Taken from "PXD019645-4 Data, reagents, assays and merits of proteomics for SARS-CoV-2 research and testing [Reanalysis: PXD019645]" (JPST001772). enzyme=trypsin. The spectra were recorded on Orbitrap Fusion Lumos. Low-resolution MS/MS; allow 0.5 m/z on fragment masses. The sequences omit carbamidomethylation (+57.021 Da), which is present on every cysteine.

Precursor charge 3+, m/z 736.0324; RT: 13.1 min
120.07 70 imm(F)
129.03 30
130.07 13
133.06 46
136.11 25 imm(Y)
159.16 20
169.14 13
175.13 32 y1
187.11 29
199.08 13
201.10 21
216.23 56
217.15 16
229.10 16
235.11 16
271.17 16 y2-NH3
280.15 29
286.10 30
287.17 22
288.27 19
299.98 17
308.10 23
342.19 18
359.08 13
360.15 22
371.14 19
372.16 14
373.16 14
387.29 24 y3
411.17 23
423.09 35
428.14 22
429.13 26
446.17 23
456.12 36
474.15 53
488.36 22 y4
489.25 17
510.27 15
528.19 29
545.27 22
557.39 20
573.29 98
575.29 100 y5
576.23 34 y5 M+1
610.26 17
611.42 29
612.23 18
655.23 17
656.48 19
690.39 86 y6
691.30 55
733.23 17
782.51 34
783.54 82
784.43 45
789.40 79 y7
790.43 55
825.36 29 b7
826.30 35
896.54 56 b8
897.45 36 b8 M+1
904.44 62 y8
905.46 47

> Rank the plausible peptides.
KLFYSADAVCFDVDSTVIR (very high, 99%)

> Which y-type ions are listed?
y1, y3, y4, y5, y6, y7 and y8.

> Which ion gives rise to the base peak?
The ion y5 gives the peak at m/z 575.29; it corresponds to the last 5 residues (STVIR), charge 1+.

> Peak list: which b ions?
b7 and b8.

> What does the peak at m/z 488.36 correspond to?
m/z 488.36 is due to y4, that is, the last 4 residues (TVIR), charge 1+.